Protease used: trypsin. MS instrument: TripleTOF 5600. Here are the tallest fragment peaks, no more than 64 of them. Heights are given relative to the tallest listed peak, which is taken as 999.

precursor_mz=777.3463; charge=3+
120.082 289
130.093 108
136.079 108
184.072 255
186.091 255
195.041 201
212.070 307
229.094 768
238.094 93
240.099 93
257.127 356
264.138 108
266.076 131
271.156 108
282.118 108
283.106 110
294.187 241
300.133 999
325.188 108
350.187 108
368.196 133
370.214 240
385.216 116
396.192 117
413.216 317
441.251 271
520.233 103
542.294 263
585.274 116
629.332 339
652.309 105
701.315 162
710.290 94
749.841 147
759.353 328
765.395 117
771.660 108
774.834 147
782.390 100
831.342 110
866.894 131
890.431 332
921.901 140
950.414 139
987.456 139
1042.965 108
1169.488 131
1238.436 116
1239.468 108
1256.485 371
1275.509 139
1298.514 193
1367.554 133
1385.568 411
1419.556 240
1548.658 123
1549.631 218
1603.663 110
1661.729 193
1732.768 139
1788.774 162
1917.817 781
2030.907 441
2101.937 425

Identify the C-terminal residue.
The residue is lysine (K).

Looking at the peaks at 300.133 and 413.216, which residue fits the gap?
The two peaks differ by 113.083; this matches leucine or isoleucine (L/I), residue mass 113.084.

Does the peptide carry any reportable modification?
Yes, as follows: glutathionylation on C11.

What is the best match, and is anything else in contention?
1) NNAIGQALYSC[Glutathione]NFSTFFK 90%

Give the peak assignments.
imm. F 120.082
imm. Y 136.079
b2-NH3 212.070
b2 229.094
int(GQA) 257.127
b3-H2O 282.118
b3-NH3 283.106
y2 294.187
b3 300.133
b4-NH3 396.192
b4 413.216
y3 441.251
y4 542.294
y5 629.332
b7-NH3 652.309
y16³⁺ 701.315
b8-NH3 765.395
p-NH3³⁺ 771.660
y11²⁺ 831.342
y7 890.431
y13-H2O²⁺ 921.901
y14-H2O²⁺ 950.414
y16-NH3²⁺ 1042.965
y8 1298.514
y9-H2O 1367.554
y9 1385.568
y11 1661.729
y12 1732.768
y14 1917.817
y15 2030.907
y16 2101.937